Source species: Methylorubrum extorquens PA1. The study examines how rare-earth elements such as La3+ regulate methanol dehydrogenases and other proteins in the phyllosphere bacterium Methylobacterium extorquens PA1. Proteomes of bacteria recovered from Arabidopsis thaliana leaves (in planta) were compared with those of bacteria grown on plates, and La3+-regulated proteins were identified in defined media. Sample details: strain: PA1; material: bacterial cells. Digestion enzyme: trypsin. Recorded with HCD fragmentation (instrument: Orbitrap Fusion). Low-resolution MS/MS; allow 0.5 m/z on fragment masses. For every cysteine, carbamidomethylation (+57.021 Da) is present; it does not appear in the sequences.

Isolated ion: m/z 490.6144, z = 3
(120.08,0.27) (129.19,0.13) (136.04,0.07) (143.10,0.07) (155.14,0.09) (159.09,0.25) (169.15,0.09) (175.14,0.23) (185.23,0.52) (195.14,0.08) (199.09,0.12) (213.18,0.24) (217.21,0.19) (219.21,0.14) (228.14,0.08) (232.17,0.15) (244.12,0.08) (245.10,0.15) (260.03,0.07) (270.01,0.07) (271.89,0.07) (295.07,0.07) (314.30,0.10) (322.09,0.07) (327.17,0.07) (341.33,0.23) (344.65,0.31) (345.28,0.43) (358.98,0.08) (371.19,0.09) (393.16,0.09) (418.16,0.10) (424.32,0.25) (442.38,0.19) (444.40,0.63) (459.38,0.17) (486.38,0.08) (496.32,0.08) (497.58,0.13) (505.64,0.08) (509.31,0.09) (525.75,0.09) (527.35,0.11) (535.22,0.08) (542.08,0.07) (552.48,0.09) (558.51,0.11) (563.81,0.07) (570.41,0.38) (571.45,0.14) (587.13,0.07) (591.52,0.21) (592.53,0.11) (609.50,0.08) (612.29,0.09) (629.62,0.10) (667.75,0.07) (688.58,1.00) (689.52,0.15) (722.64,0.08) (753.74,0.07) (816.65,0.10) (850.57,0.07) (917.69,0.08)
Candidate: LVPGWTQPFVIGR (99%)
Chemical formula: C71H108N18O16; Monoisotopic mass: 1468.8191 Da; Precursor mass error: +1.6 ppm; Protein match: Isocitrate dehydrogenase [NADP] (icd, A0A1S1P833); Organism: Methylorubrum extorquens; Measured neutral mass: 1468.821 Da
Fragment matches:
- 175.14: y1
- 232.17: y2
- 345.28: y3
- 444.40: y4
- 591.52: y5
- 688.58: y6
- 344.65: y6^2
- 816.65: y7
- 917.69: y8
- 459.38: y8^2
- 552.48: y9^2
- 629.62: y11^2
- 213.18: b2
- 563.81: b10^2
- 327.17: y3-H2O
- 195.14: b2-H2O
- 185.23: a2
- 120.08: immonium F
- 159.09: immonium W
- 592.53: y5 isotope
- 689.52: y6 isotope